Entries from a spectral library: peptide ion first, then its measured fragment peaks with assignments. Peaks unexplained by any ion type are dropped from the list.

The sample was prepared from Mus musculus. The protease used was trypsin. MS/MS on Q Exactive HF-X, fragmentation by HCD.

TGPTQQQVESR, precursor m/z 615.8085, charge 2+
[
536.7724 100% (y9^2+)
746.3797 71% (y6)
262.1510 59% (y2)
874.4351 48% (y7)
618.3211 46% (y5)
391.1925 37% (y3)
975.4821 34% (y8)
175.1192 32% (y1)
606.7992 29% (p-H2O^2+)
490.2640 28% (y4)
171.1125 25% (internal PT-CO)
199.1083 24% (internal PT)
565.2798 19% (y10^2+)
528.2614 19% (y9-NH3^2+)
339.1674 16% (b4-H2O)
467.2222 15% (b5-H2O)
327.1667 15% (internal PTQ)
1072.5364 13% (y9)
485.2332 9% (b5)
309.1566 9% (internal PTQ-H2O)
428.7185 8% (y7-H2O^2+)
]
How sure: confident, 99%